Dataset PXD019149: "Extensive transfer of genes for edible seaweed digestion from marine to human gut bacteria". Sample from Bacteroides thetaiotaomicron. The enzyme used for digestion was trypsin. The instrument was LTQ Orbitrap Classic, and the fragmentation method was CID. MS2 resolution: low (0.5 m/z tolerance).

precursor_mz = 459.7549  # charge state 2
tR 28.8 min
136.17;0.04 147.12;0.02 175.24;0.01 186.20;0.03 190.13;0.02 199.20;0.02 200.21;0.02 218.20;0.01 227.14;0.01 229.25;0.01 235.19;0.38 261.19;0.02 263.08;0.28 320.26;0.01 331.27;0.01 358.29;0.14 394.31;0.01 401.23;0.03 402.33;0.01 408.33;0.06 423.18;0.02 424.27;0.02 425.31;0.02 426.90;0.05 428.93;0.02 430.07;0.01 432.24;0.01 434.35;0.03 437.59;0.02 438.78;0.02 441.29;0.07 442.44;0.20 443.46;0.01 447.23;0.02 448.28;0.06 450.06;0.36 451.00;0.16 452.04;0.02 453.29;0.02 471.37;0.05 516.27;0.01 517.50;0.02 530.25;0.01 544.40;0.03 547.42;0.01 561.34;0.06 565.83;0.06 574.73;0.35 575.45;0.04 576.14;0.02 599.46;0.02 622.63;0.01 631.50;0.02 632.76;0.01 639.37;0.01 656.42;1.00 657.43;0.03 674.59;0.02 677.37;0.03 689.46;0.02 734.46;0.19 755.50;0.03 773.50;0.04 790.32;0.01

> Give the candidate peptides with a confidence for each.
YVGQLPGGK - very high, 99%

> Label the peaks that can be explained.
y1: 147.12
y2-H2O: 186.20
a2: 235.19
b2: 263.08
y4: 358.29
b4: 448.28
y5: 471.37
b5-NH3: 544.40
b5: 561.34
y6: 599.46
y7: 656.42
y7 M+1: 657.43

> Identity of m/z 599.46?
m/z 599.46 is assigned as y6, that is, the last 6 residues (QLPGGK), charge 1+.